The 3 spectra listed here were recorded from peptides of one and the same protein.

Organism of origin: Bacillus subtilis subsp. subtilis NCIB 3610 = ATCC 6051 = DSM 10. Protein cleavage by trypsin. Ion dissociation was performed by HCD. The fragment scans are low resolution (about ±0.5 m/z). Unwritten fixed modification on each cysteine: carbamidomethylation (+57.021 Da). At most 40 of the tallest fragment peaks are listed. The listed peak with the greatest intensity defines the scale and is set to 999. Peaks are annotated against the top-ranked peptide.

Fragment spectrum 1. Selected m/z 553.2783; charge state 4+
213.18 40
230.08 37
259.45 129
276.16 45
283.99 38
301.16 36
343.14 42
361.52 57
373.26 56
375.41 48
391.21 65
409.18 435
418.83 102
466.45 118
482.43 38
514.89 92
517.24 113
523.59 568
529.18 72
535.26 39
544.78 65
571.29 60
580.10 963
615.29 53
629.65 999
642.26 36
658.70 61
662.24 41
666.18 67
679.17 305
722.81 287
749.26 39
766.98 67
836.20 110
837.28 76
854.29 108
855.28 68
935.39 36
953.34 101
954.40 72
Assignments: y11 2+ (629.65), y10 2+ (580.10), y9 2+ (523.59), y7 2+ (409.18), y12 2+ or b18 3+ (679.17), y13 2+ (722.81), y4 2+ (259.45), y8 2+ (466.45), y4 (517.24), b7-H2O (836.20), b7 (854.29), b7-H2O 2+ (418.83), b8 (953.34), b8 isotope (954.40), b7 isotope (855.28), b5 (666.18), b3 (391.21), y5-NH3 (615.29), b4 2+ (276.16), b6-H2O (749.26), b8-H2O (935.39)
Candidates, best first: {"KYVCDTSVVLNDALDEGRR": 0.99}

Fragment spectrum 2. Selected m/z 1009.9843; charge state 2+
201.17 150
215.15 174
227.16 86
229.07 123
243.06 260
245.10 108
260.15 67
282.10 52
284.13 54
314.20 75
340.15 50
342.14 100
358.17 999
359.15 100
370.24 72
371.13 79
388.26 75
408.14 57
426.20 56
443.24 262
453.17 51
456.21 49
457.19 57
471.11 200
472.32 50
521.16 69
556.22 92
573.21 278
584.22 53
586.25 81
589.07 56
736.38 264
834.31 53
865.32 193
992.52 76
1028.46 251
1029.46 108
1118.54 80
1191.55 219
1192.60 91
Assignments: b3 (358.17), y5 (573.21), y6 (736.38), a4 (443.24), b2 (243.06), y8 (1028.46), y9 (1191.55), b4 (471.11), y7 (865.32), a2 (215.15), y8 isotope (1029.46), b3 isotope (359.15), a5 or y5-NH3 (556.22), y9 isotope (1192.60), y3-NH3 (371.13), y3 (388.26), y3-H2O (370.24), y2 (260.15), b5 (584.22), b4-H2O (453.17), b3-H2O (340.15)
Candidates, best first: {"LEDILDEYYEYGQQIK": 0.99}

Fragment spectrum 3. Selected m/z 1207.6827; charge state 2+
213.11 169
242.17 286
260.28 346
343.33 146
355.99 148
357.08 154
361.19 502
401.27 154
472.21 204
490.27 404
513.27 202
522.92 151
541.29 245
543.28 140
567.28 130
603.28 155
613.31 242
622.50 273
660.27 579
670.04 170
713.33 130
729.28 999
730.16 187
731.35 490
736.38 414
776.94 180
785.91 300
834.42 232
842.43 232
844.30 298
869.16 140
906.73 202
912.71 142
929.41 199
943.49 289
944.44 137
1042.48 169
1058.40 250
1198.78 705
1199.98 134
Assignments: b7 (729.28), prec-H2O 2+ (1198.78), y6 (660.27), y3 (361.19), y7 (731.35), b14 2+ (736.38), y4 (490.27), y2 (260.28), b15 2+ (785.91), y8 (844.30), y9 (943.49), y2-H2O (242.17), b12 2+ (622.50), y10 (1058.40), b8 (842.43), y4-H2O (472.21), b5 (513.27), b9 (929.41), b7 isotope (730.16), b10 (1042.48), y5 (603.28), y9 isotope (944.44), y7-H2O (713.33)
Candidates, best first: {"RVSGITDLSLNSIDVLAGIETLK": 0.99}

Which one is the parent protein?
Adenylosuccinate synthetase (purA, P29726).

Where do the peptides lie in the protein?
LEDILDEYYEYGQQIK (182-197), KYVCDTSVVLNDALDEGRR (198-216), RVSGITDLSLNSIDVLAGIETLK (319-341).

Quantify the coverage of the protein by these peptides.
The coverage comes to 58 of 430 residues, or 13%.